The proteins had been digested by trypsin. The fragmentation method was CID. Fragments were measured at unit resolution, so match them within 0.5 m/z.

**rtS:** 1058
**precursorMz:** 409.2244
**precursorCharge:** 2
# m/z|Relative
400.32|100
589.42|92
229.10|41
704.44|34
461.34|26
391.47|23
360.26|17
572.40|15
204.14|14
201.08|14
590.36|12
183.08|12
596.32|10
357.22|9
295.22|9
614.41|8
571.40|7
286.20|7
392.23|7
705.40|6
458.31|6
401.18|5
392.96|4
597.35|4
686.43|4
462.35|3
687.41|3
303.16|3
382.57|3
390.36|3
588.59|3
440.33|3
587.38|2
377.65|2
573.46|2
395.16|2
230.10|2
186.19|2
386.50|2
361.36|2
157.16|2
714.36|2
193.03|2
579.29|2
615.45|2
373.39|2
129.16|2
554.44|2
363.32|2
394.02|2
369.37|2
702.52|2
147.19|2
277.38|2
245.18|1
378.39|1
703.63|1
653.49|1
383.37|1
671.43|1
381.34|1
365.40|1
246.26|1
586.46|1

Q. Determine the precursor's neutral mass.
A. Result 816.434 Da; calc: (m/z − 1.00728) × 2.

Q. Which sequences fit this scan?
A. LDQTGVGK
Conf.: 99%

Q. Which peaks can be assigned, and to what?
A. 204.14 (y2), 303.16 (y3), 360.26 (y4), 461.34 (y5), 589.42 (y6), 295.22 (y6^2), 704.44 (y7), 229.10 (b2), 357.22 (b3), 458.31 (b4), 614.41 (b6), 186.19 (y2-H2O), 571.40 (y6-H2O), 572.40 (y6-NH3), 686.43 (y7-H2O), 440.33 (b4-H2O), 596.32 (b6-H2O), 201.08 (a2), 400.32 (precursor-H2O^2), 361.36 (y4 13C), 462.35 (y5 13C), 573.46 (y6-NH3 13C), 590.36 (y6 13C), 615.45 (b6 13C), 705.40 (y7 13C)